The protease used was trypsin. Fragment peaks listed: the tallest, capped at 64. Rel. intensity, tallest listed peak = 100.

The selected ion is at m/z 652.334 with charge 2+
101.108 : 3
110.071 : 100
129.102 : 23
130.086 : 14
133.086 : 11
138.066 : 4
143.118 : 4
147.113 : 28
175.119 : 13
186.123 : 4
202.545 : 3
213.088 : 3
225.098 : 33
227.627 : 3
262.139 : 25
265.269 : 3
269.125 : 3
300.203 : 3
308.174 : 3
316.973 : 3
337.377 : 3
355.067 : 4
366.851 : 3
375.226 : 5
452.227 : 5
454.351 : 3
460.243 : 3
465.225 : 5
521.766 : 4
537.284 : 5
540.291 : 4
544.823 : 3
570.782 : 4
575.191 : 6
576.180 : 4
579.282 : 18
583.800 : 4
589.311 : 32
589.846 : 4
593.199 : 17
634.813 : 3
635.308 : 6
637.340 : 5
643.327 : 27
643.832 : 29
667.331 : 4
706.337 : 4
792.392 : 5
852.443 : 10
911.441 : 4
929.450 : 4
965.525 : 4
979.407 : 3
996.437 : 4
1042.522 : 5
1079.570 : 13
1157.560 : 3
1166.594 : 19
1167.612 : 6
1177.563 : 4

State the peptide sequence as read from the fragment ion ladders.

Precursor (2+) at m/z 652.334: neutral mass 1302.653 Da.

y series, read from the C-terminus, starting from water plus a proton (19.018):
y1 147.113: +128.095 = K
y2 262.139: +115.026 = D
y3 375.226: +113.087 = L/I
y5 667.331: +292.105 = a gap that fits E + Y (order open)
y6 852.443: +185.112 = K(+57.02)
y7 965.525: +113.082 = L/I
y8 1079.570: +114.045 = N
y9 1166.594: +87.024 = S
MH+ exceeds the last y ion by 137.07, corresponding to H

b ladder from the N-terminus, baseline proton = 1.007:
b2 225.098: +224.091 = a gap that fits H + S (order open)
b4 452.227: +227.129 = a gap that fits A + R, or L/I + N, or Q + V (order open)
b5 637.340: +185.113 = K(+57.02)
b7 929.450: +292.110 = a gap that fits E + Y (order open)
b8 1042.522: +113.072 = L/I
b9 1157.560: +115.038 = D
Taking water and the last b ion from MH+ leaves 128.09 = K

Reading, N- to C-terminus: HSNLK[Carbamidomethyl]<292.110>LDK (unresolved stretches are given as masses). Read L as L or I.

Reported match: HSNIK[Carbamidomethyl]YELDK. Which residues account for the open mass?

292.110 Da is YE, whose residues add up to 292.106.
Total: 1302.657 Da calculated, 1302.653 Da from the precursor.

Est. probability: 90%
Peak assignments: immonium K = 101.11 | immonium H = 110.07 | y1-H2O = 129.10 | y1-NH3 = 130.09 | y1 = 147.11 | b2 = 225.10 | y2 = 262.14 | y3 = 375.23 | b4 = 452.23 | b7(2+) = 465.23 | b8(2+) = 521.77 | y8(2+) = 540.29 | b9(2+) = 579.28 | y9(2+) = 583.80 | b5 = 637.34 | prec-H2O(2+) = 643.33 | prec-NH3(2+) = 643.83 | y5 = 667.33 | y6 = 852.44 | b7-H2O = 911.44 | b7 = 929.45 | y7 = 965.53 | b8 = 1042.52 | y8 = 1079.57 | b9 = 1157.56 | y9 = 1166.59